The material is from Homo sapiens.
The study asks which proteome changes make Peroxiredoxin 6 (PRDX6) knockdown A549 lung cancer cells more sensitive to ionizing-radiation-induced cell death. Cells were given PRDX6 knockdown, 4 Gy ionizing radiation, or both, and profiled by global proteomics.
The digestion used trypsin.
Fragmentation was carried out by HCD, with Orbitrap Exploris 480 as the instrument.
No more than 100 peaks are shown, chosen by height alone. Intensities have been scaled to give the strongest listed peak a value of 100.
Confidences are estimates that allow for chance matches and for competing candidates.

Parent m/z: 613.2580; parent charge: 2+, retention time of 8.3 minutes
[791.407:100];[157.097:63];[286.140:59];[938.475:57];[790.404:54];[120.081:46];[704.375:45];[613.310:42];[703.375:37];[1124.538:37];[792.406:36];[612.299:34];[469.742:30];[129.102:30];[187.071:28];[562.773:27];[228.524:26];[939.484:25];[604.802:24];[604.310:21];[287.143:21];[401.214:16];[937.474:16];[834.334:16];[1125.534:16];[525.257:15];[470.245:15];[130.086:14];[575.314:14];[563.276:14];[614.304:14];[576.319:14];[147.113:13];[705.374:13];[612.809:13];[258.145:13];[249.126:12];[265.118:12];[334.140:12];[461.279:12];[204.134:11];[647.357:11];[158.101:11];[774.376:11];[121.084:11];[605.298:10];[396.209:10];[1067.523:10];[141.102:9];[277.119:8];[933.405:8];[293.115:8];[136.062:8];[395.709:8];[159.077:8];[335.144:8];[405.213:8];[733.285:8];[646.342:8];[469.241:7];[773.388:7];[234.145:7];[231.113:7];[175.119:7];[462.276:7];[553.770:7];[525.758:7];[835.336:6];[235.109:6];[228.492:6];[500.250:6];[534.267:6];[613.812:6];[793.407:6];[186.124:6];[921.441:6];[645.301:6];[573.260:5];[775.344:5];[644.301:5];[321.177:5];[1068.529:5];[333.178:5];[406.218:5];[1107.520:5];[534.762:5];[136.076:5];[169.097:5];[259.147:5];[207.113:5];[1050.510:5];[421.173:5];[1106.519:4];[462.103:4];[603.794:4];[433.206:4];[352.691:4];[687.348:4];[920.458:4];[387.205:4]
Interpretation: EYVTC[Carbamidomethyl]HTC[Carbamidomethyl]R [highly likely]
Calculated mass: 1224.5016 Da; Error: -0.1 ppm; Intensity explained: 5%; Backbone bonds with an ion: 5 of 8; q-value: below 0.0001; Protein match: Eukaryotic translation initiation factor 2 subunit 2 (EIF2S2, P20042); Position in protein: 277-285; Taxon: Homo sapiens; Observed mass: 1224.501 Da
Ions assigned: 175.119 [y1 +R], 573.260 [y4 +HTC[Carbamidomethyl]], 733.285 [y5 +C[Carbamidomethyl]], 834.334 [y6 +T], 933.405 [y7 +V], 293.115 [b2 +EY], 265.118 [a2], 136.076 [immonium Y], 835.336 [y6 iso1]